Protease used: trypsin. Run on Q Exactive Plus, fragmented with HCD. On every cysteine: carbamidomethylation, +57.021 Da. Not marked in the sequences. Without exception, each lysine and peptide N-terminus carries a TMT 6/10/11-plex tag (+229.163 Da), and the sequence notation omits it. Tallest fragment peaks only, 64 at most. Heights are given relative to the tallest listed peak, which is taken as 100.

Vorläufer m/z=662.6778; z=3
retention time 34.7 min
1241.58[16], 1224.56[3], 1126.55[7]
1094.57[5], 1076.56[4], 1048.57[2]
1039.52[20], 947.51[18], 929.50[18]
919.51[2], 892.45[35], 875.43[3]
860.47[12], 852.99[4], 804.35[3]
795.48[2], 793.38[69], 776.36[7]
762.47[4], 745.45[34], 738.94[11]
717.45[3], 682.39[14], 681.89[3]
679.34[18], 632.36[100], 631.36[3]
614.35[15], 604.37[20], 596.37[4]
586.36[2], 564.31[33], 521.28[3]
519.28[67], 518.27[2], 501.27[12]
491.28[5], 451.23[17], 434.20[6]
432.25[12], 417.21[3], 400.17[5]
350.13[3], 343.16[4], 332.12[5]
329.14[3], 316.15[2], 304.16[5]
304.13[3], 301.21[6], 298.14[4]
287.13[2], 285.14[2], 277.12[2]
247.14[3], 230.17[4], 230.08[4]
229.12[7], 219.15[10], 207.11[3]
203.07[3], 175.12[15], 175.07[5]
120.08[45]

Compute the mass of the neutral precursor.
M = (m/z − 1.00728) × 3 = 1985.012 Da.

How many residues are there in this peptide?
Number of residues: 15.

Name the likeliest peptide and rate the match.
{"AMSILN[Deamidated]SFVNDIFER": "99%"}

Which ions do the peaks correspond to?
175.12: y1, 304.16: y2, 451.23: y3, 564.31: y4, 679.34: y5, 793.38: y6, 892.45: y7, 1039.52: y8, 1126.55: y9, 1241.58: y10, 301.21: b1, 432.25: b2, 519.28: b3, 632.36: b4, 745.45: b5, 860.47: b6, 947.51: b7, 1094.57: b8, 287.13: y2-NH3, 434.20: y3-NH3, 776.36: y6-NH3, 875.43: y7-NH3, 1224.56: y10-NH3, 501.27: b3-H2O, 614.35: b4-H2O, 929.50: b7-H2O, 1076.56: b8-H2O, 491.28: a3, 604.37: a4, 717.45: a5, 919.51: a7, 175.07: int(N[Deamidated]S-CO), 203.07: int(N[Deamidated]S), 219.15: int(FV-CO), 229.12: int(LN[Deamidated]), 230.08: int(ND), 247.14: int(FV), 277.12: int(FE), 298.14: int(LN[Deamidated]S-H2O), 316.15: int(LN[Deamidated]S), 329.14: int(VND), 332.12: int(N[Deamidated]SF-H2O), 343.16: int(NDI), 350.13: int(N[Deamidated]SF), 120.08: imm. F, 230.17: cleaved tag

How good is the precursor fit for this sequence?
Error in ppm: -0.8 (calculated m/z 662.6783).

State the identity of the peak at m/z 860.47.
The peak at m/z 860.47 is assigned to b6, which represents the first 6 residues (AMSILN), charge 1+.

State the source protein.
Histone H2B (CTHT_0048210, G0SAY2, Chaetomium thermophilum), residues 72 to 86.